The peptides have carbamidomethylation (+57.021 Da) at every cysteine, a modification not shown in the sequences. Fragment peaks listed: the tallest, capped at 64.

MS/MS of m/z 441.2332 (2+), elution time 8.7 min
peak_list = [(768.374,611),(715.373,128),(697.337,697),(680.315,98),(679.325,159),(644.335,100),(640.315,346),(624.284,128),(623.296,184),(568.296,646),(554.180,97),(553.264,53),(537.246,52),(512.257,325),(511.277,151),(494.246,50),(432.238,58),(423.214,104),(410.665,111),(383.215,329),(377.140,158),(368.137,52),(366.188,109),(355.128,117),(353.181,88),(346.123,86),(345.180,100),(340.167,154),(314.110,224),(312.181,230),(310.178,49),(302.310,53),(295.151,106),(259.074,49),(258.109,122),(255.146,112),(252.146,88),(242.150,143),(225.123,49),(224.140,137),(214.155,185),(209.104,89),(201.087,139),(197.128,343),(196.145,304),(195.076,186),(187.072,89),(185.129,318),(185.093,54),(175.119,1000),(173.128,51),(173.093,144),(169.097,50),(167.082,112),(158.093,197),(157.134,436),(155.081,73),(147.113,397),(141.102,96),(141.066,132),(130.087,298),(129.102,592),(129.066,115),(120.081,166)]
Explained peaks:
158.09  y1-17
175.12  y1
214.16  a2
224.14  b2-18
225.12  b2-17
242.15  b2
295.15  y2-17
312.18  y2
353.18  b3-17
366.19  y3-17
383.22  y3
494.25  y4-18
512.26  y4
553.26  b5-17
640.32  y5
Best candidate: QLQEAHR
Match confidence: favoured
Could also be: IAEGGAAHR (outside chance)
Neutral mass: 880.452 Da

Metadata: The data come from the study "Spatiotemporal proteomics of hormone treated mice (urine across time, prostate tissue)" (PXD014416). Species sampled: Mus musculus. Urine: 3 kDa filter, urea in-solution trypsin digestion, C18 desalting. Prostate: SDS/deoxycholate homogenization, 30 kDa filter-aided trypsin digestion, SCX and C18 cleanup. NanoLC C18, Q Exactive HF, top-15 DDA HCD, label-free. Sample details: material: prostate; treatment: untreated; time: 8 weeks. Cleaved with trypsin. The fragmentation method was HCD.